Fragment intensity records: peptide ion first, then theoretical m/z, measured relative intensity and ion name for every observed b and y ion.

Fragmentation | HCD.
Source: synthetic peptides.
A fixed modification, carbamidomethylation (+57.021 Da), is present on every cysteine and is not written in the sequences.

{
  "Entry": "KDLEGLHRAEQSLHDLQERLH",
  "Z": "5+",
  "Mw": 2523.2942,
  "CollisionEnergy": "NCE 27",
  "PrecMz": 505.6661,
  "data": [[156.077, 60, "y1"], [349.849, 40, "y8+++"], [398.227, 40, "y6++"], [426.558, 20, "b11+++"], [455.569, 20, "b12+++"], [455.741, 40, "y7++"], [493.263, 20, "b13+++"], [502.255, 1000, "y12+++"], [524.270, 120, "y8++"], [538.950, 10, "b14+++"], [543.277, 30, "b5"], [554.305, 20, "y4"], [575.304, 10, "b10++"], [577.292, 50, "b15+++"], [577.968, 30, "y14+++"], [580.812, 10, "y9++"], [623.654, 50, "y15+++"], [624.328, 40, "y10++"], [639.333, 10, "b11++"], [680.356, 70, "y17+++"], [682.363, 30, "y5"], [682.849, 40, "b12++"], [723.370, 70, "y18+++"], [739.392, 20, "b13++"], [910.474, 10, "y7"]]
}

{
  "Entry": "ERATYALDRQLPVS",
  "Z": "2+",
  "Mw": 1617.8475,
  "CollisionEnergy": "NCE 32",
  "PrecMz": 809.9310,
  "data": [[106.050, 20, "y1"], [205.118, 40, "y2"], [286.151, 330, "b2"], [302.171, 770, "y3"], [357.188, 80, "b3"], [415.255, 100, "y4"], [458.236, 60, "b4"], [538.778, 370, "b9++"], [602.807, 240, "b10++"], [621.299, 90, "b5"], [659.349, 420, "b11++"], [692.336, 160, "b6"], [699.415, 920, "y6"], [707.875, 120, "b12++"], [745.410, 1000, "y13++"], [757.410, 430, "b13++"], [805.420, 210, "b7"], [814.442, 110, "y7"], [920.447, 900, "b8"], [927.526, 100, "y8"], [998.563, 230, "y9"], [1161.626, 150, "y10"], [1262.674, 180, "y11"], [1333.711, 340, "y12"]]
}

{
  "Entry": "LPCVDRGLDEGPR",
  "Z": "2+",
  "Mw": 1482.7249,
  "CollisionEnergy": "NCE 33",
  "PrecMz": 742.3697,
  "data": [[175.119, 50, "y1"], [211.144, 20, "b2"], [272.172, 10, "y2"], [329.193, 180, "y3"], [371.175, 20, "b3"], [450.238, 130, "y8++"], [458.236, 400, "y4"], [557.286, 20, "y10++"], [637.301, 30, "y11++"], [685.828, 30, "y12++"], [741.371, 20, "b6"], [743.368, 1000, "y7"], [899.469, 20, "y8"], [1026.504, 280, "b9"], [1155.546, 70, "b10"], [1212.568, 20, "b11"]]
}

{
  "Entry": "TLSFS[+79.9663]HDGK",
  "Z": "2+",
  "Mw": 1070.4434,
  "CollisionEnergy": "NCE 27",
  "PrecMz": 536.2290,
  "data": [[147.113, 350, "y1"], [204.134, 220, "y2"], [215.139, 710, "b2"], [302.171, 100, "b3"], [319.161, 50, "y3"], [429.163, 350, "y7++"], [456.220, 160, "y4"], [485.705, 160, "y8++"], [623.219, 80, "y5"], [857.319, 1000, "y7"], [868.324, 90, "b7"]]
}

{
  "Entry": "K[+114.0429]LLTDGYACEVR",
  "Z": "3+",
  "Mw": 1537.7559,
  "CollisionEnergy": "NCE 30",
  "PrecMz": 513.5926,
  "data": [[175.119, 140, "y1"], [274.187, 180, "y2"], [282.134, 150, "y4++"], [317.652, 130, "y5++"], [356.229, 80, "b2"], [399.184, 30, "y6++"], [403.230, 250, "y3"], [453.240, 20, "b7++"], [469.313, 110, "b3"], [563.261, 870, "y4"], [570.361, 20, "b4"], [634.298, 1000, "y5"], [685.388, 50, "b5"], [742.409, 520, "b6"], [797.361, 80, "y6"], [854.383, 70, "y7"], [905.473, 190, "b7"], [969.409, 20, "y8"], [976.510, 40, "b8"]]
}